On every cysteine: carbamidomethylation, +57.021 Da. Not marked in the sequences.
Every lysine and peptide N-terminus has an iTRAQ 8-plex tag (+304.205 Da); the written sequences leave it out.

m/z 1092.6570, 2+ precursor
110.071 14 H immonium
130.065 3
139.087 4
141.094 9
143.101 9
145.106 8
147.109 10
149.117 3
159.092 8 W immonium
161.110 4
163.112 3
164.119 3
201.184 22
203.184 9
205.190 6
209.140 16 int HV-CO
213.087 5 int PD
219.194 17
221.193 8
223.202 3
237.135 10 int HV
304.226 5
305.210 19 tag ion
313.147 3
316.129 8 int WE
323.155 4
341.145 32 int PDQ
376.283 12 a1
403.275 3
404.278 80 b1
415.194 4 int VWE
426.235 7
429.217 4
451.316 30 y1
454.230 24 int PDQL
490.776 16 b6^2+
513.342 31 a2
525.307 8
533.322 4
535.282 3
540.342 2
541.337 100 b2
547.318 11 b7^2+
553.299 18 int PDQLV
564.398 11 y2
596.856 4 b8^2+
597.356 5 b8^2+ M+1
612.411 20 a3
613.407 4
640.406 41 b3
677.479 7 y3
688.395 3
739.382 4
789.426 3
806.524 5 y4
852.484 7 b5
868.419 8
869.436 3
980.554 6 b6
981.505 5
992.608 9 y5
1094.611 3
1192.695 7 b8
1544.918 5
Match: VHVPDQLVWELIK
ID confidence: 99%
Not ruled out: none
Modifications: only the fixed ones | Molecular formula: C89[13C]14H166N24[15N]2O25 | Intensity explained: 74% | Bonds covered: 11 of 12 | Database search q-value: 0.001 | Neutral mass: 2183.299 Da | Residues the ladder does not order: P4-D5

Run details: The sample was prepared from Phaeodactylum tricornutum. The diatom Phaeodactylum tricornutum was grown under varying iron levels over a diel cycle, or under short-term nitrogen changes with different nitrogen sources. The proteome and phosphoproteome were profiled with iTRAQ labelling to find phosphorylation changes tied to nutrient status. Sample details: material: cells. Enzymatic digestion was performed using trypsin. MS/MS acquired on LTQ Orbitrap Velos.